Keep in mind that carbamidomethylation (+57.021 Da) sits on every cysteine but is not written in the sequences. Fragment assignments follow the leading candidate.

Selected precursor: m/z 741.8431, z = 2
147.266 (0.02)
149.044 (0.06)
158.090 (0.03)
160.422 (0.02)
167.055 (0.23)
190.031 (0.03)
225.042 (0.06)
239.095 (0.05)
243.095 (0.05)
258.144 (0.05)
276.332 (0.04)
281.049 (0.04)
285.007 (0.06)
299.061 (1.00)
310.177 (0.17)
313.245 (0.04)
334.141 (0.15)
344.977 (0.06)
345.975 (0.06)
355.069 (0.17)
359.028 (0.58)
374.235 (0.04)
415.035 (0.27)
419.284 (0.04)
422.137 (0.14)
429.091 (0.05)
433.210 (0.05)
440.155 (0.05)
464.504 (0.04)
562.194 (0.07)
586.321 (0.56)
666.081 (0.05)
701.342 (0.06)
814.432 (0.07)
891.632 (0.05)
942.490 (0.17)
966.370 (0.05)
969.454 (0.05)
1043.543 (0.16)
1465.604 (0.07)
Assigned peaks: 258.144 [y2-NH3+], 374.235 [y3+], 422.137 [b3-H2O+], 440.155 [b3+], 586.321 [y5+], 701.342 [y6+], 814.432 [y7+], 942.490 [y9+], 1043.543 [y10+]
Proposed peptides:
1. EYM[Oxidation]TGALDPDVQK: near certain
Modifications: oxidation on M3 | Molecular formula: C63H99N15O24S | Monoisotopic mass: 1481.6708 Da | Precursor mass error: +0.6 ppm | Intensity explained: 26% | Backbone bonds with an ion: 6 of 12 | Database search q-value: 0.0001 | From protein: Glutamyl-tRNA(Gln) amidotransferase subunit A (gatA, Q6MRL7) | Species: Bdellovibrio bacteriovorus | Observed mass: 1481.672 Da | Residues whose order the peaks leave open: E1-M3, G5-A6, P9-D10, V11-K13

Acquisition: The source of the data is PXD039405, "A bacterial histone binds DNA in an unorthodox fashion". Conditions of this sample: organism: Bdellovibrio bacteriovorus; material: cells; extract: whole cell extract; method: Q Exactive, HCD, 120 min gradient. The protein sample was treated with trypsin for digestion. These are HCD spectra.